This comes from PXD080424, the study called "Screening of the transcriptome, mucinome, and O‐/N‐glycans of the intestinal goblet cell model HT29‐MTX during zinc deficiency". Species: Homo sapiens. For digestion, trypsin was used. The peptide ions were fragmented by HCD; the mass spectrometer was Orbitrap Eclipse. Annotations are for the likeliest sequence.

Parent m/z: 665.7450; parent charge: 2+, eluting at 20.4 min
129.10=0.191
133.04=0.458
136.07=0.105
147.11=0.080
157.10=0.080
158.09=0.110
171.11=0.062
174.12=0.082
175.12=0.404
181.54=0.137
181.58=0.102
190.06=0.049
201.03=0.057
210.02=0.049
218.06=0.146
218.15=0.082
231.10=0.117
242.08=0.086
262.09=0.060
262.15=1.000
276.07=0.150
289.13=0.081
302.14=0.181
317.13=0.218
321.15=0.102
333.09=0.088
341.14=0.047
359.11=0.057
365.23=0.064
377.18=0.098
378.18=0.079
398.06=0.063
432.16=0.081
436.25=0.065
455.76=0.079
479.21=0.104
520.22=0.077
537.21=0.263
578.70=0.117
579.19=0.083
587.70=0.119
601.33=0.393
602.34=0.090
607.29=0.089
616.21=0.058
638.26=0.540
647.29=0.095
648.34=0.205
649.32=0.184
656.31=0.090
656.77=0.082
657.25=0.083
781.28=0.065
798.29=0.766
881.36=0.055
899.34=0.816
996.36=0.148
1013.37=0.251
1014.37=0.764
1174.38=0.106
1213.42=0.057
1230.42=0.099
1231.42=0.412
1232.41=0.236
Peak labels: {"y1": 175.12, "y2": 262.15, "y3": 377.18, "y4": 537.21, "y5": 638.26, "y6": 798.29, "y7": 899.34, "y8": 1014.37, "y9": 1174.38, "y9++": 587.70, "y10": 1231.42, "y10++": 616.21, "b2": 157.10, "b3": 317.13, "b4": 432.16, "y1-NH3": 158.09, "y8-H2O": 996.36, "y9-H2O++": 578.70, "y9-NH3++": 579.19, "y10-H2O": 1213.42, "a2": 129.10, "a3": 289.13, "internal GC[Carbamidomethyl]": 218.06, "internal C[Carbamidomethyl]N[Deamidated]": 276.07, "internal GC[Carbamidomethyl]N[Deamidated]": 333.09, "Imm-C(cam)": 133.04}
Sequences that fit:
#1 VGC[Carbamidomethyl]N[Deamidated]TC[Carbamidomethyl]TC[Carbamidomethyl]DSR [99%]
Modifications: carbamidomethylation on C3, deamidation on N4, carbamidomethylation on C6 and carbamidomethylation on C8; Elemental formula: C47H79N17O22S3; Calculated mass: 1329.4748 Da; Error: +0.5 ppm; Matched intensity: 65%; Bonds covered: 10 of 10; Protein match: Mucin-5AC (MUC5AC, P98088); Position in protein: 880-890; Organism: Homo sapiens